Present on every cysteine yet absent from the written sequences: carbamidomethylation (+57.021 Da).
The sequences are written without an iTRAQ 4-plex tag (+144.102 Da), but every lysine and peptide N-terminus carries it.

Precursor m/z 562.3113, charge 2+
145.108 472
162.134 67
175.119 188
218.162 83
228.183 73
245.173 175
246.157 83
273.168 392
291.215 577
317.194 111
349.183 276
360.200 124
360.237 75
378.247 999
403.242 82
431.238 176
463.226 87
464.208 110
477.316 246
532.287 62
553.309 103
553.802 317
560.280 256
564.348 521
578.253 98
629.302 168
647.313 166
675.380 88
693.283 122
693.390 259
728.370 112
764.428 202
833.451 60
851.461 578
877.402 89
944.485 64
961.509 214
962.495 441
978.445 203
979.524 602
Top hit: QSAESVSK (99%)
PTMs: only the fixed ones; Formula: C41[13C]6H82N12[15N]2O17; Matched intensity: 68%; Bonds covered: 7 of 7; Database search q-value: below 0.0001; Precursor neutral mass: 1122.608 Da
Fragment ions:
145.108	whole tag
245.173	a1
273.168	b1
291.215	y1
360.200	b2
360.237	y2-H2O
378.247	y2
403.242	a3
431.238	b3
477.316	y3
532.287	a4
553.309	precursor-H2O²⁺
553.802	precursor-NH3²⁺
560.280	b4
564.348	y4
629.302	b5-H2O
647.313	b5
675.380	y5-H2O
693.390	y5
728.370	b6-H2O
764.428	y6
833.451	y7-H2O
851.461	y7

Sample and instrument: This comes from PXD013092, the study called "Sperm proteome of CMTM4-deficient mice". Organism: Mus musculus. Pooled sperm proteins reduced with DTT, alkylated with iodoacetamide, trypsin digested overnight, iTRAQ labelled; analysed on a Q Exactive. Conditions of this sample: material: sperm; itraq mix: Cmtm4 knockout and wild type. The peptides result from digestion with trypsin. Which instrument? Q Exactive.